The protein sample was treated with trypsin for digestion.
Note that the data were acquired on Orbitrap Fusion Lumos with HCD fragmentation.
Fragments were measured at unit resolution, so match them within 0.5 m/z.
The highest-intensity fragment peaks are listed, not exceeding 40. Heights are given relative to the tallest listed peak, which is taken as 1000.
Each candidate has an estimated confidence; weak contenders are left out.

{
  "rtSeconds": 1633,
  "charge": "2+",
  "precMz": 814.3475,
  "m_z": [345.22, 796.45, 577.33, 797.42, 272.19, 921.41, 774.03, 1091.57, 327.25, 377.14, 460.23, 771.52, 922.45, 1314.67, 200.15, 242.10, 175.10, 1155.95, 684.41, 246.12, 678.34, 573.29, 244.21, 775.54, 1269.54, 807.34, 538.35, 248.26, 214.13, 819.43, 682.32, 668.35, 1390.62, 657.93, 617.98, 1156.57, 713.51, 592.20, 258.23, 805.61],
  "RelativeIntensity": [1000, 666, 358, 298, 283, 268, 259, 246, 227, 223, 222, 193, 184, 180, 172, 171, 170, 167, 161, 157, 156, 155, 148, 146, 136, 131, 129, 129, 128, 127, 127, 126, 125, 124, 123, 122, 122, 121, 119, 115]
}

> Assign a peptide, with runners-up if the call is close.
MNLNSM[+15.9949]NETPMSSR
Conf.: almost certain, 99%

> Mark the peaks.
175.10: y1
244.21: y2-H2O
246.12: b2
577.33: y5
678.34: y6
805.61: precursor-H2O 2+
807.34: y7
921.41: y8
922.45: y8 13C
1269.54: y11

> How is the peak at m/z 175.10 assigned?
What appears at m/z 175.10 is y1, namely the last residue (R), charge 1+.

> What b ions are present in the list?
b2.

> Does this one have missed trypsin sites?
None.